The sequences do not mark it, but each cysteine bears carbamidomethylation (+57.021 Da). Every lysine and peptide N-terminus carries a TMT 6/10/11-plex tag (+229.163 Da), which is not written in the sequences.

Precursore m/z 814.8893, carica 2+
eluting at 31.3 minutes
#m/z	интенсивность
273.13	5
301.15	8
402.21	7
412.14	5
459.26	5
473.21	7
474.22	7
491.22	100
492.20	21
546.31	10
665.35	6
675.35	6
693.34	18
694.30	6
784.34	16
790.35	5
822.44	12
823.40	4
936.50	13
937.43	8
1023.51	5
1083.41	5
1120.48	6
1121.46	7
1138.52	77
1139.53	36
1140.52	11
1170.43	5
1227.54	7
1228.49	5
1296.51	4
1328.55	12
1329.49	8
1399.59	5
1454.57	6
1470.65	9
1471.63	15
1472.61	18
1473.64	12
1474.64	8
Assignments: 273.13 a1, 301.15 b1, 402.21 b2, 459.26 b3, 473.21 y5-H2O, 474.22 y5-NH3, 491.22 y5, 492.20 y5 M+1, 546.31 b4, 665.35 a5, 693.34 y7 or b5, 790.35 y8-NH3, 822.44 b6, 823.40 b6 M+1, 936.50 b7 or y9, 1023.51 b8, 1083.41 y10, 1120.48 b9-H2O, 1121.46 b9-NH3, 1138.52 b9, 1139.53 b9 M+1, 1170.43 y11, 1227.54 y12, 1228.49 y12 M+1, 1296.51 b11, 1328.55 y13, 1329.49 y13 M+1, 1454.57 b13
First choice: ATGSFENSDGTGTR
Reliability: 0.99
Chemical formula: C63[13C]4H106N19[15N]O27
Calculated mass: 1627.7641 Da
Measured neutral mass: 1627.764 Da

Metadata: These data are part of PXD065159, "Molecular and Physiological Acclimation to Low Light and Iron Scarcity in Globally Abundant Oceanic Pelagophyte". This sample is of Pelagomonas calceolata origin. Sample conditions: strain: CCMP1756; material: cells; medium: Aquil synthetic seawater; mixed conditions: iron replete, deplete and resupply at high and low light, day and night, plus pooled reference; fraction: 9. Cleaved with trypsin. Fragmentation: CID; instrument: LTQ Orbitrap Velos. Fragment masses are of low resolution, good to about 0.5 m/z.